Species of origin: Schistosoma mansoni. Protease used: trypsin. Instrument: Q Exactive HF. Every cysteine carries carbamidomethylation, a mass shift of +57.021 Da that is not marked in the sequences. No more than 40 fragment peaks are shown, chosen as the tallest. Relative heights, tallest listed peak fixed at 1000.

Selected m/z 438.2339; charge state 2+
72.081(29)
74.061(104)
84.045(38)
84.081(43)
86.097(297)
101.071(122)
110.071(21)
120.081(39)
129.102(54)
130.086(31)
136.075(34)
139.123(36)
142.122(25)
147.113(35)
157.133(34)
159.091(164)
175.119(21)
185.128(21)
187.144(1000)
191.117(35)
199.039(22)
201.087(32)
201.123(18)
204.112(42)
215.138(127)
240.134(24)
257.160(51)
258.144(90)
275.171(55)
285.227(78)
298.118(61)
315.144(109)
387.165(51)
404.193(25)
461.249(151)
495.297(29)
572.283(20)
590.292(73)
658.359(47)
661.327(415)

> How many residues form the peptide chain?
7 amino acid residues.

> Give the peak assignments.
74.061 a1, 84.045 imm. E-H2O, 84.081 imm. K-NH3, 86.097 imm. L/I, 101.071 imm. Q, 129.102 y1-H2O, 130.086 y1-NH3, 147.113 y1, 157.133 int. LA-CO, 159.091 imm. W, 185.128 int. LA, 187.144 a2, 201.087 int. AE, 215.138 b2, 257.160 y2-H2O, 258.144 y2-NH3, 275.171 y2, 315.144 int. WQ, 387.165 int. AEW, 461.249 y3, 572.283 y4-H2O, 590.292 y4, 661.327 y5

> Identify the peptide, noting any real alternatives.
{"TLAEWQK": "99%"}

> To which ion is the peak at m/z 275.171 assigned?
The peak at m/z 275.171 belongs to y2, i.e. the last 2 residues (QK), charge 1+.

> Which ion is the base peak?
The peak at m/z 187.144 is assigned to a2, which represents the first 2 residues (TL), charge 1+, minus CO.